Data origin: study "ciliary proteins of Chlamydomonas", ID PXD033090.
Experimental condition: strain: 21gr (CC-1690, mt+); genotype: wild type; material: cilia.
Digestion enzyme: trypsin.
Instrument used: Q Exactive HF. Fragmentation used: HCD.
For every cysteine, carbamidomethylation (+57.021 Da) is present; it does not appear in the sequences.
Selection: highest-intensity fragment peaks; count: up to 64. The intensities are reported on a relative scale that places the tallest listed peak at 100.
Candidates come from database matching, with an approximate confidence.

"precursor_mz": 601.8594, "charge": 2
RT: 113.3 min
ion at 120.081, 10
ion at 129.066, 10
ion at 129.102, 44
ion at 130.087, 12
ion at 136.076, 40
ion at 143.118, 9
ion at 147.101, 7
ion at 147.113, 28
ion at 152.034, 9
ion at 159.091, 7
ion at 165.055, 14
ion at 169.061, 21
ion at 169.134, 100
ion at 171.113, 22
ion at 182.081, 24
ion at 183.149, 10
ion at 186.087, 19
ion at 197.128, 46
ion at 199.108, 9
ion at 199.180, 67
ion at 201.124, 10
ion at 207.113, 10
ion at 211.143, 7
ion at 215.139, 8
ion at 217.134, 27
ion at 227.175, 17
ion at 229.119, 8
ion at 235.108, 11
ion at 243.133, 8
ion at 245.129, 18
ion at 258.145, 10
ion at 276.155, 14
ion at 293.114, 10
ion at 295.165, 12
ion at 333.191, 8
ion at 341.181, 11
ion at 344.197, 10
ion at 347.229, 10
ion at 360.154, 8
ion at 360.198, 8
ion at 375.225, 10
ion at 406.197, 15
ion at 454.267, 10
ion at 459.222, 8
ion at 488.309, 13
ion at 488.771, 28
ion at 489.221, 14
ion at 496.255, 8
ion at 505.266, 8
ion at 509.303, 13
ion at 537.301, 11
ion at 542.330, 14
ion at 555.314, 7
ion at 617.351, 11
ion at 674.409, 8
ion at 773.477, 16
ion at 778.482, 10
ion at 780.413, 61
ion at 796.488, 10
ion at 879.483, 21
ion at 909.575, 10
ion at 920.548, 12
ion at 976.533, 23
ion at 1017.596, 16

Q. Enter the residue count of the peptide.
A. It contains 10 residues.

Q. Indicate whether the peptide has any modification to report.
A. Negative.

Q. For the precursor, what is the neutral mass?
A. In daltons, 1201.704, from (m/z − 1.00728) × 2.

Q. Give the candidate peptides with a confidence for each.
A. LLPVYELVEK
Match confidence: 99%
Not ruled out: n/a

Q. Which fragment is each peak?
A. [(147.113, "y1 +K"), (276.155, "y2 +E"), (375.225, "y3 +V"), (488.309, "y4 +L"), (617.351, "y5 +E"), (780.413, "y6 +Y"), (879.483, "y7 +V"), (976.533, "y8 +P"), (488.771, "y8++"), (227.175, "b2 +LL"), (129.102, "y1-H2O"), (130.087, "y1-NH3"), (258.145, "y2-H2O"), (199.180, "a2"), (406.197, "internal-YEL"), (505.266, "internal-VYEL"), (136.076, "imm Y")]

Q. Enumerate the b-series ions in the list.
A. b2.

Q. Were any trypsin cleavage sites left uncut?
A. None were missed.

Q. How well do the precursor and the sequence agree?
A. The calculated value is m/z 601.8552, and the resulting error is +7.0 ppm.